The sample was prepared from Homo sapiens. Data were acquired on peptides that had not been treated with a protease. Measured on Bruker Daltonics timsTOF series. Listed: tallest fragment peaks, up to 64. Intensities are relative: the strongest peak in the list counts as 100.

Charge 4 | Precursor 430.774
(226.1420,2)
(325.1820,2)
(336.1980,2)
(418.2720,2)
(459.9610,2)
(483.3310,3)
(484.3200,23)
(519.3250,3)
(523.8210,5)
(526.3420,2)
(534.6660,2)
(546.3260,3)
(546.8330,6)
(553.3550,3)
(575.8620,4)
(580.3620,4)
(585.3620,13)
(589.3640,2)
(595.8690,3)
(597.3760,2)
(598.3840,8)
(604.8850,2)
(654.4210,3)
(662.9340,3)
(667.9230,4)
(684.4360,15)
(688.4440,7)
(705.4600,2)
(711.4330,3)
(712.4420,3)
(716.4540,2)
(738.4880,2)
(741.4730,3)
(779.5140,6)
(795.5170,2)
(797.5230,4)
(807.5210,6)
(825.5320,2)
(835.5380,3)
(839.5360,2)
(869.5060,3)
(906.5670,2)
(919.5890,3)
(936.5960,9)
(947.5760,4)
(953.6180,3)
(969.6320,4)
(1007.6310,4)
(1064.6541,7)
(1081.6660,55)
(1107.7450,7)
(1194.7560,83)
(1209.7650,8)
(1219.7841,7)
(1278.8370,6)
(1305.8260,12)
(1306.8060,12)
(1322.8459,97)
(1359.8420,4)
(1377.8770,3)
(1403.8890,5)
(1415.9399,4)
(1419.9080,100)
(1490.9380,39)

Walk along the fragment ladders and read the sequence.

Precursor (4+) at m/z 430.774: neutral mass 1719.067 Da.

Here is the y series, read from the C-terminus and starting from water plus a proton (19.018):
y ion 484.3200: +465.3022 = a gap of unknown composition
y ion 585.3620: +101.0420 = T
y ion 684.4360: +99.0740 = V
y ion 797.5230: +113.0870 = L/I
y ion 953.6180: +156.0950 = R
y ion 1081.6660: +128.0480 = Q
y ion 1194.7560: +113.0900 = L/I
y ion 1322.8459: +128.0899 = K
y ion 1419.9080: +97.0621 = P
y ion 1490.9380: +71.0300 = A
Step from the final y ion to the whole peptide (MH+): 229.14 = a gap that could be K + T

These singly charged ions give only part of the sequence: {229.14}APKLQRLVT{465.3022}. L = Leu or Ile.

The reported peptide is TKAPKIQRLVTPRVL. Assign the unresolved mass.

TK accounts for the 229.14 gap (calc. 229.143).
PRVL accounts for the 465.3022 gap (calc. 465.306).
Total: 1719.088 Da calculated, 1719.067 Da from the precursor.

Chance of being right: 99%
Peak identities: 484.3200 (y4), 526.3420 (internal-KIQR), 585.3620 (y5), 589.3640 (y10-17^2), 684.4360 (y6), 779.5140 (y7-18), 797.5230 (y7), 936.5960 (y8-17), 953.6180 (y8), 1064.6541 (y9-17), 1081.6660 (y9), 1194.7560 (y10), 1305.8260 (y11-17), 1322.8459 (y11), 1419.9080 (y12), 1490.9380 (y13)